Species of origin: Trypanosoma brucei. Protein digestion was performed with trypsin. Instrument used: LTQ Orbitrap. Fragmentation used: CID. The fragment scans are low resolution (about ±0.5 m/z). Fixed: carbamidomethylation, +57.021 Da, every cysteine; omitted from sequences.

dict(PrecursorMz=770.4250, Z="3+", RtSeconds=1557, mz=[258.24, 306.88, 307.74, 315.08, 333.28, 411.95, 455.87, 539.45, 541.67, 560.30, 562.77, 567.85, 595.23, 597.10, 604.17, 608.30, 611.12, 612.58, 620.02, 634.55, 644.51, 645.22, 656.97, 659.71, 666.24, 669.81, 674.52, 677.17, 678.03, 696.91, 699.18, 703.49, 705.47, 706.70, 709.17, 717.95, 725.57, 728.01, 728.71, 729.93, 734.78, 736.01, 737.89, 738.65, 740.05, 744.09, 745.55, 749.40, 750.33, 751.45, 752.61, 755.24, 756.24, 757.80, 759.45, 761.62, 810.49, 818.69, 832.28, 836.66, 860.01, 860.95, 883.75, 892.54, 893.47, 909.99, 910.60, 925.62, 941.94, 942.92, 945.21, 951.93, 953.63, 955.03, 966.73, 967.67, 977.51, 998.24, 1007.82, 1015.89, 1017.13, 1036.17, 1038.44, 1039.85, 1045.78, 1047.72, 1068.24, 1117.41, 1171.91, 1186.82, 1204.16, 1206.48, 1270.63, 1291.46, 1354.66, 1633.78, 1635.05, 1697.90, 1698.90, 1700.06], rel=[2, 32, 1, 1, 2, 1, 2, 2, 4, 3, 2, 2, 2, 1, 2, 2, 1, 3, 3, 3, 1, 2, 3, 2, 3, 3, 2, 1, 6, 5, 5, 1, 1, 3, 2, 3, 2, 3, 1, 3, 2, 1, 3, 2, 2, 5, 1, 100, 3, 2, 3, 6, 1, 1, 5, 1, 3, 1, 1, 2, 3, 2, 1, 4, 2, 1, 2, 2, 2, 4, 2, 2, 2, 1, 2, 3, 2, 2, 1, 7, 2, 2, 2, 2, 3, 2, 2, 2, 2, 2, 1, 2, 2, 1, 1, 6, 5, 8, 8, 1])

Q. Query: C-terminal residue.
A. Residue: arginine (R).

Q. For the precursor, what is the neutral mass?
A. 2308.253 Da [(m/z − 1.00728) × 3].

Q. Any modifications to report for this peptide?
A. Yes, the peptide has oxidation on M6.

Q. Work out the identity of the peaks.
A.
258.24,y4(2+)
612.58,y5
306.88,y5(2+)
696.91,y12(2+)
1697.90,b16
1698.90,b16 iso1

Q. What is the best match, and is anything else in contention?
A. SQVIVM[Oxidation]AATNRPNAIDPALRR
Match probability: 0.99

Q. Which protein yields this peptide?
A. Valosin-containing protein homolog (Tb10.70.1190, Q38B27), residues 328 to 348.

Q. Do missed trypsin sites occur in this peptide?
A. n = 1; after R20.

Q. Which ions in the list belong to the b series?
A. b16.